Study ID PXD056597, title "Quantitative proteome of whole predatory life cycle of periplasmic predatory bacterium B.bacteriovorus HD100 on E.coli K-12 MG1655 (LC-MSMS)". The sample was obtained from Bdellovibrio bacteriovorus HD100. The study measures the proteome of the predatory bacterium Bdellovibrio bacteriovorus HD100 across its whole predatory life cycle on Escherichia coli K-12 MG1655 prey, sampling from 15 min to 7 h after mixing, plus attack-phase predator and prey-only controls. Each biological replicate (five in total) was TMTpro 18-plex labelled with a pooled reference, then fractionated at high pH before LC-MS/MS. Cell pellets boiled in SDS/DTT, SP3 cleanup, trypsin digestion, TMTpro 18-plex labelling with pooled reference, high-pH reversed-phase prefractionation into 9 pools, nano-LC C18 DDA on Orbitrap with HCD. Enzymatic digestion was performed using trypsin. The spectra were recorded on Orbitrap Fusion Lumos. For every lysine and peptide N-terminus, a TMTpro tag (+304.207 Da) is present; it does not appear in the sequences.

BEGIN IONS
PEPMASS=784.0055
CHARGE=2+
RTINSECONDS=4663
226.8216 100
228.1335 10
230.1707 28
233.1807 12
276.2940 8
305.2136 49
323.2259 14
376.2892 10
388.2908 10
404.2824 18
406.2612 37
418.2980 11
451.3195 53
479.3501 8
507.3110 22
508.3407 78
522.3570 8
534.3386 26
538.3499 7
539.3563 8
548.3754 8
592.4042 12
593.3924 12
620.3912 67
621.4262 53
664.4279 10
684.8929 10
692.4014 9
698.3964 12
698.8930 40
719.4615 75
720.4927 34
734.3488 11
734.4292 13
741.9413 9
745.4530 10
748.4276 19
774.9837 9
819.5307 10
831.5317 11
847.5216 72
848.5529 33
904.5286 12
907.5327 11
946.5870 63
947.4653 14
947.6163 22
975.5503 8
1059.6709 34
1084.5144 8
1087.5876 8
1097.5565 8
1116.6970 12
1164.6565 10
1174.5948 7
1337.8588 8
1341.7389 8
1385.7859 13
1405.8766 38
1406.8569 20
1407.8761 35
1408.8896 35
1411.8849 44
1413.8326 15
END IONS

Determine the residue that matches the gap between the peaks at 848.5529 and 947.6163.
Gap 99.0634: valine (V), residue mass 99.0684.

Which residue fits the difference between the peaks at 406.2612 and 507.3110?
A residue mass of 101.0477, that of threonine (T), matches the observed gap of 101.0498.

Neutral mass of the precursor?
Subtract 1.00728 from the m/z and multiply the result by 2: 1565.996 Da.

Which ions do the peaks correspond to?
[(451.3195, "y1"), (508.3407, "y2"), (621.4262, "y3"), (720.4927, "y4"), (848.5529, "y5"), (947.6163, "y6"), (406.2612, "b1"), (507.3110, "b2"), (620.3912, "b3"), (719.4615, "b4"), (847.5216, "b5"), (946.5870, "b6"), (1059.6709, "b7"), (1116.6970, "b8"), (831.5317, "y5-NH3"), (592.4042, "a3"), (819.5307, "a5"), (228.1335, "internal-VQ"), (305.2136, "cleaved tag")]

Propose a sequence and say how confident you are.
TTLVQVLGK (confidence 0.99)